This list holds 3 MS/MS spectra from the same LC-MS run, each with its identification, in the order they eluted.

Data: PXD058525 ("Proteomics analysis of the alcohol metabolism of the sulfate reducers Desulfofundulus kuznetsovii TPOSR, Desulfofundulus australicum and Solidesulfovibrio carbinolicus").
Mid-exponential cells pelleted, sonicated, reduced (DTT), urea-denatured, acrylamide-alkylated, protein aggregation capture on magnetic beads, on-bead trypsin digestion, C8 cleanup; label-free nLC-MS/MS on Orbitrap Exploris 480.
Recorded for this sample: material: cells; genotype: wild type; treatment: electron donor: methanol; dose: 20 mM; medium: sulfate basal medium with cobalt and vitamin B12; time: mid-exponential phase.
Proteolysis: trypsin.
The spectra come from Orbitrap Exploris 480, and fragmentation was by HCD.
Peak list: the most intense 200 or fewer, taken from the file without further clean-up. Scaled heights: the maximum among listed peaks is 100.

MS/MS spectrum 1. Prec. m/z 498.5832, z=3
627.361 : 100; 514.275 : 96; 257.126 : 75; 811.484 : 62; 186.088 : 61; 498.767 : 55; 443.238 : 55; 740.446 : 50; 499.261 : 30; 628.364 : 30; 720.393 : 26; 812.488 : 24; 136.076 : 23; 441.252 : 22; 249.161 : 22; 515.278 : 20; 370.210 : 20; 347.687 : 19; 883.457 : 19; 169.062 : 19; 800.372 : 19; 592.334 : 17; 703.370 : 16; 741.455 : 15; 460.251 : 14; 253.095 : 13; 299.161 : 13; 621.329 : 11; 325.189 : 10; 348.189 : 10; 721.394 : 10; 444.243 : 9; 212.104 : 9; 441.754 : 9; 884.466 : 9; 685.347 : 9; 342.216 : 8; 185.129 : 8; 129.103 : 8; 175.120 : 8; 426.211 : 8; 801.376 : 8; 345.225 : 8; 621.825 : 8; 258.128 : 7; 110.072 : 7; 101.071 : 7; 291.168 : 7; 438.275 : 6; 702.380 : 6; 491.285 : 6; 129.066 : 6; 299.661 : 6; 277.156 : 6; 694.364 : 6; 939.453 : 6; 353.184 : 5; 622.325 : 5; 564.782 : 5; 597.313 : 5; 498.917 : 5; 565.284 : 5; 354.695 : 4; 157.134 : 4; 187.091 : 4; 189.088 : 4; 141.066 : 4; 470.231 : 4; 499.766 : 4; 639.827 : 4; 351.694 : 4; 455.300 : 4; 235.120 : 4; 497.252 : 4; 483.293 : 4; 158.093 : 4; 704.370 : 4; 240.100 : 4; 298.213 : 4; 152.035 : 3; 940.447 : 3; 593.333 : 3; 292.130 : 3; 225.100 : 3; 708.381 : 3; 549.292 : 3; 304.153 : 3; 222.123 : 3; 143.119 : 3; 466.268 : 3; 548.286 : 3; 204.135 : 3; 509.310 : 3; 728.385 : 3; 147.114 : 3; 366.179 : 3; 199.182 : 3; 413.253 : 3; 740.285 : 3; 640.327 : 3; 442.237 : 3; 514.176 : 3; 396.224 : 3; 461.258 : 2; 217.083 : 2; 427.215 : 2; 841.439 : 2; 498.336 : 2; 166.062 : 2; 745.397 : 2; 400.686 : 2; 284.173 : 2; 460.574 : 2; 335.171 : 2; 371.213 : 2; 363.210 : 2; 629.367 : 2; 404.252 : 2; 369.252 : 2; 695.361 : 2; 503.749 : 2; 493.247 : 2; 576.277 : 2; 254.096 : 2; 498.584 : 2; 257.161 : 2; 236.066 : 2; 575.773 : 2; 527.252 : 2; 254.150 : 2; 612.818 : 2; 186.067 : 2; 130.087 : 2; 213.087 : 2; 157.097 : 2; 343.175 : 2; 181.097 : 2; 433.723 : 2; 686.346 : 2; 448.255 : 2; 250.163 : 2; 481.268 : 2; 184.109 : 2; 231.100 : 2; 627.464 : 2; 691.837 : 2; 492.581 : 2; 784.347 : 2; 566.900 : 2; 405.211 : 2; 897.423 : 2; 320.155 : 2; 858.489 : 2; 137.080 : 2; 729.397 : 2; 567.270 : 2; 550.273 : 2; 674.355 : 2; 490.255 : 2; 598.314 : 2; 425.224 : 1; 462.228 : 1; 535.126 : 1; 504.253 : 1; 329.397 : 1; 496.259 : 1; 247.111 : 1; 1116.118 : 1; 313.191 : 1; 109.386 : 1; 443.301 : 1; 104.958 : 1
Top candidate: DHLYRDPHDIGR
Estimated confidence: 99%
Formula: C64H96N22O20
Monoisotopic mass: 1492.7171 Da
Bond coverage: 8 of 11
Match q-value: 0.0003
Residues the ladder does not order: D1-H2, Y4-R5, I10-G11
What each peak is: 175.120: y1, 345.225: y3, 460.251: y4, 597.313: y5, 299.161: y5++, 694.364: y6, 347.687: y6++, 564.782: y9++, 621.329: y10++, 253.095: b2, 366.179: b3, 685.347: b5, 343.175: b5++, 800.372: b6, 400.686: b6++, 897.423: b7, 158.093: y1-NH3, 442.237: y4-H2O, 612.818: y10-NH3++, 225.100: a2, 492.581: precursor-H2O+++, 498.584: precursor+++, 110.072: immonium H, 136.076: immonium Y, 137.080: immonium Y iso1, 254.096: b2 iso1, 299.661: y5++ iso1, 348.189: y6++ iso1, 461.258: y4 iso1, 565.284: y9++ iso1, 598.314: y5 iso1, 686.346: b5 iso1, 695.361: y6 iso1, 801.376: b6 iso1

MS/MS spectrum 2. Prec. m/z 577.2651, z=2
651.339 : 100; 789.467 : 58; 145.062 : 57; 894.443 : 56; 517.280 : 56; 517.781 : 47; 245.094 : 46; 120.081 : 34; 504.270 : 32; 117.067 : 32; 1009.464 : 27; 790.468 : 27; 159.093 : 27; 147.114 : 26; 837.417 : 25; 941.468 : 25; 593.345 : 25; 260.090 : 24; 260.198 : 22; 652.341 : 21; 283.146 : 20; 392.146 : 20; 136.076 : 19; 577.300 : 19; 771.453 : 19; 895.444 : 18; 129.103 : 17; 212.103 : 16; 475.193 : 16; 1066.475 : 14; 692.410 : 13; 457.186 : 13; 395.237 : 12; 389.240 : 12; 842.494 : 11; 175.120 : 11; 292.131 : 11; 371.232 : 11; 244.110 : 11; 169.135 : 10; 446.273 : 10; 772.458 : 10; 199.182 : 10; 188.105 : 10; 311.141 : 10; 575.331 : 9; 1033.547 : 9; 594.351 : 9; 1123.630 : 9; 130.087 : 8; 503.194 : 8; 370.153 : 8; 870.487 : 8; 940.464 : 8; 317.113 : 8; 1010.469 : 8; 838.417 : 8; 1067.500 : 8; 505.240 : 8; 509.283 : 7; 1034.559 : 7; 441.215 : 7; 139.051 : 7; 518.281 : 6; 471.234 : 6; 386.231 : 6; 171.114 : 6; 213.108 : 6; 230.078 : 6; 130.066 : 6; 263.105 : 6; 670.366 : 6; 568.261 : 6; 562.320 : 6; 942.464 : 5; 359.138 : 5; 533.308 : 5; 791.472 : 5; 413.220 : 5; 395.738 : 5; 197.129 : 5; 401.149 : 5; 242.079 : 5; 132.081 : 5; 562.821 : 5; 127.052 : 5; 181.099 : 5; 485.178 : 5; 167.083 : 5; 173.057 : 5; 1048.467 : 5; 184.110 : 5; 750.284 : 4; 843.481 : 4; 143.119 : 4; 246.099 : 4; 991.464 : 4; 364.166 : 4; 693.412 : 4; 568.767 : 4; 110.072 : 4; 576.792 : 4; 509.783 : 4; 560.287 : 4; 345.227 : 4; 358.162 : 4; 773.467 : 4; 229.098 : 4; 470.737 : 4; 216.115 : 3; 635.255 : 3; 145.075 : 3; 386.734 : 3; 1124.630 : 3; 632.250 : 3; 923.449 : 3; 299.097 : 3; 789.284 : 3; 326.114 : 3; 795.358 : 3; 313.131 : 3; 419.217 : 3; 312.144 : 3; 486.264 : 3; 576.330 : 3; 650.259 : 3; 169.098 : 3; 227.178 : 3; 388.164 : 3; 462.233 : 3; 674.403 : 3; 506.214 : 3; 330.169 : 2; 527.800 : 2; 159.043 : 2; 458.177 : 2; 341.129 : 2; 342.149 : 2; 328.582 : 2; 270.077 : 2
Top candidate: SGN[Deamidated]GWFDELK
Estimated confidence: 99%
Formula: C52H72N12O18
Monoisotopic mass: 1152.5088 Da
Bond coverage: 9 of 9
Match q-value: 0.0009
Residues the ladder does not order: none
What each peak is: 147.114: y1, 260.198: y2, 389.240: y3, 504.270: y4, 651.339: y5, 837.417: y6, 419.217: y6++, 894.443: y7, 1009.464: y8, 505.240: y8++, 1066.475: y9, 145.062: b2, 260.090: b3, 317.113: b4, 503.194: b5, 650.259: b6, 129.103: y1-H2O, 130.087: y1-NH3, 371.232: y3-H2O, 486.264: y4-H2O, 991.464: y8-H2O, 1048.467: y9-H2O, 127.052: b2-H2O, 242.079: b3-H2O, 299.097: b4-H2O, 485.178: b5-H2O, 632.250: b6-H2O, 117.067: a2, 475.193: a5, 568.261: precursor-H2O++, 173.057: internal-GN[Deamidated], 216.115: internal-GW-CO, 230.078: internal-GN[Deamidated]G, 244.110: internal-GW, 263.105: internal-FD, 358.162: internal-DEL, 359.138: internal-N[Deamidated]GW, 392.146: internal-FDE, 120.081: immonium F, 159.093: immonium W, 568.767: precursor-H2O++ iso1, 652.341: y5 iso1, 838.417: y6 iso1, 895.444: y7 iso1, 1010.469: y8 iso1

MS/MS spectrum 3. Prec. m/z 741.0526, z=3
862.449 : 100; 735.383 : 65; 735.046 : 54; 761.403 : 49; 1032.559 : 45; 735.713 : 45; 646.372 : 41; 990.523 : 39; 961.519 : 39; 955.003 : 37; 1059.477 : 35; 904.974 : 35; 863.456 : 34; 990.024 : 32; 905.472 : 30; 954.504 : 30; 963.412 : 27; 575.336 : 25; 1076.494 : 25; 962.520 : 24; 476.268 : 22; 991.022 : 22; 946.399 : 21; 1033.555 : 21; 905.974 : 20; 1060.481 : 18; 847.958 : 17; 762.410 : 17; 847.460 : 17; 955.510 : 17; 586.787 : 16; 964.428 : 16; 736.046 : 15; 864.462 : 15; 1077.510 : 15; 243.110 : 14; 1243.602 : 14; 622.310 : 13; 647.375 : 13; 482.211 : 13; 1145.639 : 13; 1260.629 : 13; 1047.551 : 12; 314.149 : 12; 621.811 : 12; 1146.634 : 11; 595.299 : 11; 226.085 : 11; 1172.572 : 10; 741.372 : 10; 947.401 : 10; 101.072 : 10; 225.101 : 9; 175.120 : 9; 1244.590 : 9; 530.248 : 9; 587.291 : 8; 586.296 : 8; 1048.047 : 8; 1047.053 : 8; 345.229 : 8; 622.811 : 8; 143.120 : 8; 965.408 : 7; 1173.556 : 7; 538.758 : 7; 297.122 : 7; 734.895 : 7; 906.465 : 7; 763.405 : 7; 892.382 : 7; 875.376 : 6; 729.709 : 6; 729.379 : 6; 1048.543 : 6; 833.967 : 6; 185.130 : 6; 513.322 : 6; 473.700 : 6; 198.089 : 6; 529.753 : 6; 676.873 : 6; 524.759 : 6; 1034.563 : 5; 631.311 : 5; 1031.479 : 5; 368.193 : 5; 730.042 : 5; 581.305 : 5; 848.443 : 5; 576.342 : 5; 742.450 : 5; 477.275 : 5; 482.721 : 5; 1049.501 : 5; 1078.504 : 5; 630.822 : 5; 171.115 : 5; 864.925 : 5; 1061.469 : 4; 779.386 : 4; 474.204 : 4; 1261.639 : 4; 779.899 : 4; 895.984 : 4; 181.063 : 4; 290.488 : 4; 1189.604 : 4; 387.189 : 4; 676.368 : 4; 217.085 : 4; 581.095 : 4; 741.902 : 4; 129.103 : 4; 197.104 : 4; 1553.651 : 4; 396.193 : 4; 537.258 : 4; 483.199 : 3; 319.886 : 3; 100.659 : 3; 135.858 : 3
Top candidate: QNAVDNLDAILAVTDAVMVAR with a sodium ion in place of a proton (+21.982 Da) (unlocalised)
Estimated confidence: 90%
What each peak is: 175.120: y1, 345.229: y3, 476.268: y4, 575.336: y5, 646.372: y6, 761.403: y7, 862.449: y8, 961.519: y9, 1032.559: y10, 1145.639: y11, 847.460: y16++, 904.974: y17++, 954.504: y18++, 990.024: y19++, 1047.053: y20++, 243.110: b2, 314.149: b3, 892.382: b8, 963.412: b9, 1076.494: b10, 1189.604: b11, 1260.629: b12, 225.101: b2-H2O, 226.085: b2-NH3, 297.122: b3-NH3, 396.193: b4-NH3, 946.399: b9-NH3, 1059.477: b10-NH3, 1172.572: b11-NH3, 1243.602: b12-NH3, 101.072: a1, 735.046: precursor-H2O+++, 143.120: internal-AV-CO, 171.115: internal-AV, 185.130: internal-AI, 217.085: internal-TD, 387.189: internal-AVTD, 477.275: y4 iso1, 576.342: y5 iso1, 647.375: y6 iso1, 735.383: precursor-H2O+++ iso1, 735.713: precursor-H2O+++ iso2, 736.046: precursor-H2O+++ iso3, 762.410: y7 iso1, 847.958: y16++ iso1, 863.456: y8 iso1, 864.462: y8 iso2, 905.472: y17++ iso1, 905.974: y17++ iso2, 947.401: b9-NH3 iso1, 955.003: y18++ iso1, 955.510: y18++ iso2, 962.520: y9 iso1, 990.523: y19++ iso1, 991.022: y19++ iso2, 1033.555: y10 iso1, 1034.563: y10 iso2, 1047.551: y20++ iso1, 1048.047: y20++ iso2, 1048.543: y20++ iso3, 1060.481: b10-NH3 iso1, 1146.634: y11 iso1, 1261.639: b12 iso1